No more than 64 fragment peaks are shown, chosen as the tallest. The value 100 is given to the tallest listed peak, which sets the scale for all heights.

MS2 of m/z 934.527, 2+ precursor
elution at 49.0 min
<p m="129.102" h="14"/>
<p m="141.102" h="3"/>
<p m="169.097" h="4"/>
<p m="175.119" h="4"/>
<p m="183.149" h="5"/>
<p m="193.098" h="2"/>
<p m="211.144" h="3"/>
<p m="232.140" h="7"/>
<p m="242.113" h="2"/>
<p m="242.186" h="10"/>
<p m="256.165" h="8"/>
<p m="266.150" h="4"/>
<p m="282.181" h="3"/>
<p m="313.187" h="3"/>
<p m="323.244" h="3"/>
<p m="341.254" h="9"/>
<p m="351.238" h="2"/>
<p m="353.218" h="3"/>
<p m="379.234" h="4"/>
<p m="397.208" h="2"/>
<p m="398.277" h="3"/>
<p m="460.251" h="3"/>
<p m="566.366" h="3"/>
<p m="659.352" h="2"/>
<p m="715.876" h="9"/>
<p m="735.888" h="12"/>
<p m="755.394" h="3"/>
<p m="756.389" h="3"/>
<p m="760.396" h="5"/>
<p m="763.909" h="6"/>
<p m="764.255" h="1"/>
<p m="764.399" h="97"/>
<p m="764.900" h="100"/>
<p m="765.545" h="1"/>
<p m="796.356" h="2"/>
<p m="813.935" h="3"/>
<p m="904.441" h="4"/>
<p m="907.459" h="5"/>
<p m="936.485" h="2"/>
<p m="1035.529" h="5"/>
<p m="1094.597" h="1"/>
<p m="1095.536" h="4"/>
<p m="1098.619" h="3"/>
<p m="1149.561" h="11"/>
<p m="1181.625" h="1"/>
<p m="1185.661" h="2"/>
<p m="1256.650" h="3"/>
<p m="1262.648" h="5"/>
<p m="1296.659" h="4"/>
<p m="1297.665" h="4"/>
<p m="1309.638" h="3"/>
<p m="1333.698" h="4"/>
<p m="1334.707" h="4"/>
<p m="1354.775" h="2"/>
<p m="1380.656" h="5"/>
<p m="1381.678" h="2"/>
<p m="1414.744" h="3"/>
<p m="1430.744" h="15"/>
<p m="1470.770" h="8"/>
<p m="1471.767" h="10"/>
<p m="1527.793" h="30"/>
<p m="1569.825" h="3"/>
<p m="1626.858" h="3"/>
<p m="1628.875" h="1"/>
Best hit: LKVPPAINQFTQALD(cam)R
Assignment confidence: leaning, 70%
Not ruled out: other [doubtful, 30%]
Neutral mass: 1867.039 Da
Peak annotations:
175.119 → y1
460.251 → y3
659.352 → y5
760.396 → y6
907.459 → y7
1035.529 → y8
1149.561 → y9
1262.648 → y10
1333.698 → y11
1430.744 → y12
715.876 → y12^2
1527.793 → y13
764.399 → y13^2
1626.858 → y14
813.935 → y14^2
242.186 → b2
341.254 → b3
755.394 → y13-H2O^2
323.244 → b3-H2O
141.102 → internal PA-CO
169.097 → internal PA
266.150 → internal PPA
282.181 → internal PAI
313.187 → internal QAL
379.234 → internal PPAI
764.900 → y13^2 isotope
1334.707 → y11 isotope

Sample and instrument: The sample derives from Homo sapiens. The protease here was trypsin. MS/MS on Q Exactive HF, fragmentation by HCD.